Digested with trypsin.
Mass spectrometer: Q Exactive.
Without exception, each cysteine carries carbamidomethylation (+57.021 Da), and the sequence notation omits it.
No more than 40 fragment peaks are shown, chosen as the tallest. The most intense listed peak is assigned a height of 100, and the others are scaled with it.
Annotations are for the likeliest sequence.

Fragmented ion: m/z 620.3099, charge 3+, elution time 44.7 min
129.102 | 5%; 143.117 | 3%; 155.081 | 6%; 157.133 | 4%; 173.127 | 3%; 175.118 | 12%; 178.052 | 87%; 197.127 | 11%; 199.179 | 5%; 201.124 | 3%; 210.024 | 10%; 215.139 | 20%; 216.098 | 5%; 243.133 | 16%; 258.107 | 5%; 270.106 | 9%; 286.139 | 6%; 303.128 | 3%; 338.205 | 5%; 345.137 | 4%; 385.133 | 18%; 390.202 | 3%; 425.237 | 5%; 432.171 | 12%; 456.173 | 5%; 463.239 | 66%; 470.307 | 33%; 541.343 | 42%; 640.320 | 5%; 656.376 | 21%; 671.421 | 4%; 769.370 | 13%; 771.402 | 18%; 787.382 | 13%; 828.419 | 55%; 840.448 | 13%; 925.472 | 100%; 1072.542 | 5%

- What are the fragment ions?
  PG internal 155.08
LS-CO internal 173.13
y1 175.12
PV internal 197.13
LS internal 201.12
a2 215.14
SQ internal 216.10
b2 243.13
QE internal 258.11
PGD internal 270.11
SSQ internal 303.13
b3-H2O 338.21
SQE internal 345.14
PGDD internal 385.13
b4-H2O 425.24
SSQE internal 432.17
PGDDA internal 456.17
y9++ 463.24
y4 470.31
y5 541.34
y6 656.38
b7-H2O 769.37
y7 771.40
b7 787.38
y8 828.42
y9 925.47
y10 1072.54

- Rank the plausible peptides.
  ELLSSQEFPGDDAPVVR, very strong

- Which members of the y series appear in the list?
  y1, y4, y5, y6, y7, y8, y9 and y10.